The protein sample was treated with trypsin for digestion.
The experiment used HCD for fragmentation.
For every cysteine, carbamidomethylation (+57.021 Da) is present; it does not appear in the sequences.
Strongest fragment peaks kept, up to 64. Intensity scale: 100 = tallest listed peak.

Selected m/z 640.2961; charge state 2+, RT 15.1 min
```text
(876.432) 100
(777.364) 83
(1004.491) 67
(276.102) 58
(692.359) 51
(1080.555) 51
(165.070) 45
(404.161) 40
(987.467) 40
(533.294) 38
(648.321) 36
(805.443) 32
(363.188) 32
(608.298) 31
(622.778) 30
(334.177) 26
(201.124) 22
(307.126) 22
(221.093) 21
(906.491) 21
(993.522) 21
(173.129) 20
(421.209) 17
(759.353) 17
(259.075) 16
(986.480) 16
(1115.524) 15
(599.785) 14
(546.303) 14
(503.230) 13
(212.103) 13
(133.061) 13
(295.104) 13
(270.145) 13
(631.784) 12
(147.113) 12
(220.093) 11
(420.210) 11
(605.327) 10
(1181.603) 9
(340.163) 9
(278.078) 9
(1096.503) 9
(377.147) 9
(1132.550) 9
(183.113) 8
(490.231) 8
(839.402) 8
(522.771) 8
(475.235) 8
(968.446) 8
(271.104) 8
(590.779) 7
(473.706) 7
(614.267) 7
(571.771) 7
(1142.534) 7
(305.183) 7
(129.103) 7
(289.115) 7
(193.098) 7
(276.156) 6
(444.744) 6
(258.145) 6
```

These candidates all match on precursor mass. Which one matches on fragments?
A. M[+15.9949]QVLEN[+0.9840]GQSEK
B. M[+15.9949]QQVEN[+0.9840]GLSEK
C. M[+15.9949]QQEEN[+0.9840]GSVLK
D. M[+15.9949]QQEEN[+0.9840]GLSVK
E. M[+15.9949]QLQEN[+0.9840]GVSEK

B
Looking at matched b and y ions, we get 6 for A, 12 for B, 6 for C, 6 for D and 6 for E.

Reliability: 99%
Identified fragments: {"876.432": "y8", "777.364": "y7", "1004.491": "y9", "276.102": "b2", "404.161": "b3", "987.467": "y9-NH3", "533.294": "y5", "648.321": "y6", "363.188": "y3", "608.298": "prec-CH4SO²⁺", "201.124": "int. LS", "173.129": "int. LS-CO", "759.353": "y7-H2O", "259.075": "b2-NH3", "986.480": "y9-H2O", "1115.524": "y10-NH3", "503.230": "b4", "212.103": "b2-CH4SO", "631.784": "prec-NH3²⁺", "147.113": "y1", "340.163": "b3-CH4SO", "1132.550": "y10", "183.113": "int. LS-H2O", "475.235": "a4", "614.267": "b5-H2O", "129.103": "y1-H2O", "276.156": "y2", "258.145": "y2-H2O"}